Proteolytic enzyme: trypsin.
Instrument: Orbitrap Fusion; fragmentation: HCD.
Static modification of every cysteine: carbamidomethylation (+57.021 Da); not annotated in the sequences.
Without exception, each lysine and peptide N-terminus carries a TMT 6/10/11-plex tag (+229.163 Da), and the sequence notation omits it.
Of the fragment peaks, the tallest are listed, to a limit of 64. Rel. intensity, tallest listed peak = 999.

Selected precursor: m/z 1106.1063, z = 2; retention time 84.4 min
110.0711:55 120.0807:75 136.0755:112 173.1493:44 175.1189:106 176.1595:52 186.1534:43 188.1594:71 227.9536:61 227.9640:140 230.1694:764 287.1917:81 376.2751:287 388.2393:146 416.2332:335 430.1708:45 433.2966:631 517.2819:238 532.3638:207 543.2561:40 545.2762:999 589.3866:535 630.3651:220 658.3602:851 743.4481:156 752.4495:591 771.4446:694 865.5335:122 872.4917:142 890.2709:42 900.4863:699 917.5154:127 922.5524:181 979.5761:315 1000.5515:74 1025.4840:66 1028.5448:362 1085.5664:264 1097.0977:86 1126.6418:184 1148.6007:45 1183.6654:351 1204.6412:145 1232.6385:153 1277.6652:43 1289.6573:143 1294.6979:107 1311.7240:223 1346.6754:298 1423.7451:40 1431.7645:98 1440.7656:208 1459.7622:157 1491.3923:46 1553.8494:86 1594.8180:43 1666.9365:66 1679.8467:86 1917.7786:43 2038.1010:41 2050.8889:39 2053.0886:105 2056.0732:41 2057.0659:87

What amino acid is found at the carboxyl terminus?
K, lysine.

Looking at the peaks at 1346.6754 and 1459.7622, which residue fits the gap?
The gap equals 113.0868 and corresponds to leucine or isoleucine (L/I), which has a residue mass of 113.0841.

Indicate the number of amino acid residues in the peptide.
Residue count: 17.

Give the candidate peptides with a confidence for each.
GEELLEQGFGGIYGVGK - very strong

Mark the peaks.
545.2762: b3, 658.3602: b4, 230.1694: tag ion, 900.4863: b6, 771.4446: b5, 433.2966: y2, 752.4495: y5, 589.3866: y4, 1028.5448: b7, 1183.6654: y10, 416.2332: b2, 979.5761: y8, 1346.6754: b11, 376.2751: y1, 1085.5664: b8, 517.2819: a3, 1311.7240: y11, 630.3651: a4, 1440.7656: y12, 532.3638: y3, 1126.6418: y9, 922.5524: y7, 1459.7622: b12, 743.4481: a5, 1232.6385: b9, 388.2393: a2, 1204.6412: a9, 1289.6573: b10, 872.4917: a6, 865.5335: y6, 136.0755: Imm-Y, 1294.6979: y11-NH3, 1431.7645: a12, 1553.8494: y13, 1097.0977: precursor-H2O++, 1679.8467: b14, 287.1917: b1, 120.0807: Imm-F, 1000.5515: a7, 1666.9365: y14, 1423.7451: y12-NH3

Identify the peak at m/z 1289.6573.
Peak m/z 1289.6573 -> b10: the first 10 residues (GEELLEQGFG), charge 1+.

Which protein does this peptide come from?
Granny smith, isoform F (grsm, A0A0C4FEI8), residues 358 to 374.